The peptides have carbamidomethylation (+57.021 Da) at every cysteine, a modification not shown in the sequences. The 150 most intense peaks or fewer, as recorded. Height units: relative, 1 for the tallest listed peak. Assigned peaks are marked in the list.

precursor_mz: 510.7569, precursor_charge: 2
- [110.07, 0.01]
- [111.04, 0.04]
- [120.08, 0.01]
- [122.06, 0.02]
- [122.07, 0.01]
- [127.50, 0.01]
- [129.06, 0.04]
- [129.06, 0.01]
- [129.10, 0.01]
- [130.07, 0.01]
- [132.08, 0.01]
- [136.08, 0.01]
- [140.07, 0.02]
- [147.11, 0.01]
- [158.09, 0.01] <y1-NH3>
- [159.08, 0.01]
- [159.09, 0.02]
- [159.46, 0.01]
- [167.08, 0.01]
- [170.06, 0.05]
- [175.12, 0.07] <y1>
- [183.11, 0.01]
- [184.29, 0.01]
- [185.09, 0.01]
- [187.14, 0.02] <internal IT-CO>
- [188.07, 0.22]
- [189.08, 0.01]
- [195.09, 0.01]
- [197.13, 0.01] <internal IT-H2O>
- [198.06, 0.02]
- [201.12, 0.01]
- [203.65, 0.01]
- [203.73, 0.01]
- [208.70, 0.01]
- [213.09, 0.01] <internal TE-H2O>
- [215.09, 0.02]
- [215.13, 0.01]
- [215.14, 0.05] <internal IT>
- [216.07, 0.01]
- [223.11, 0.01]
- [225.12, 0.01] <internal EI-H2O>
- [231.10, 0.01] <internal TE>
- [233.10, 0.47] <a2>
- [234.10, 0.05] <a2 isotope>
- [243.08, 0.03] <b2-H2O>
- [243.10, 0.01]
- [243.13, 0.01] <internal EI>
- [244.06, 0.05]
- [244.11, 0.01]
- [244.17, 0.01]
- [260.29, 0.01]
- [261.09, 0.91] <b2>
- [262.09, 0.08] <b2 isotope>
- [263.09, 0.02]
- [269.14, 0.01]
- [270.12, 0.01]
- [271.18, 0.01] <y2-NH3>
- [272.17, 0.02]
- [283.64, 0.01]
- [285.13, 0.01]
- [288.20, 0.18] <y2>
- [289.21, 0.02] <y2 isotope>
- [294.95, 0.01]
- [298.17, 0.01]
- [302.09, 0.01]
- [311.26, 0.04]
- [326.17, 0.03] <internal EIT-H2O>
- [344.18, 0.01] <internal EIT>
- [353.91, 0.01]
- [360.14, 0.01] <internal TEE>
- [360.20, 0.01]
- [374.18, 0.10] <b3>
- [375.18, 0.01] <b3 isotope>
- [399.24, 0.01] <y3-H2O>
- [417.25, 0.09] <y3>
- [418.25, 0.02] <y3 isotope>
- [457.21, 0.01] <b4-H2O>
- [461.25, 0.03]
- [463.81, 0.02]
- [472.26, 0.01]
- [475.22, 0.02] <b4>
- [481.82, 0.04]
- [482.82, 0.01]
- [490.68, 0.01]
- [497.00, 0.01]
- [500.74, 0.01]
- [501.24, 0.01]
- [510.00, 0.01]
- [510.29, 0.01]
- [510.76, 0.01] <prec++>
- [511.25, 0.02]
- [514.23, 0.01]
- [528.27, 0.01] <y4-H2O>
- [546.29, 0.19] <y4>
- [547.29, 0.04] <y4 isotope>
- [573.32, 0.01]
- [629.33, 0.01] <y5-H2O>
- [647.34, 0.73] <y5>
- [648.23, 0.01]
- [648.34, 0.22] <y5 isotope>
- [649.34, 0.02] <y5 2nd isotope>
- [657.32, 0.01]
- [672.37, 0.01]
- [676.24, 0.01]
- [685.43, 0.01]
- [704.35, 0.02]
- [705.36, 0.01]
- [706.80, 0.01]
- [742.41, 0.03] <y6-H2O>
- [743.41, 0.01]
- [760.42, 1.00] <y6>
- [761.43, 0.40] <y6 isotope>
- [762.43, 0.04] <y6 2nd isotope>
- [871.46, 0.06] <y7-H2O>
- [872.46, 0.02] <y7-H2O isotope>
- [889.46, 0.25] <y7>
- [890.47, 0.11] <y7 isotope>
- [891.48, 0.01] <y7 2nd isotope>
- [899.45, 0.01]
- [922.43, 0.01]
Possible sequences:
  MEITEELR (prob. 0.99)
Formula: C42H73N11O16S | Theoretical neutral mass: 1019.4957 Da | Intensity explained: 83% | Bond coverage: 7 of 7 | Source protein: Gem-associated protein 8 (GEMIN8, Q9NWZ8) | Order not fixed by the main ion series: none

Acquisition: Sample origin: Homo sapiens. Peptide fragmentation: HCD.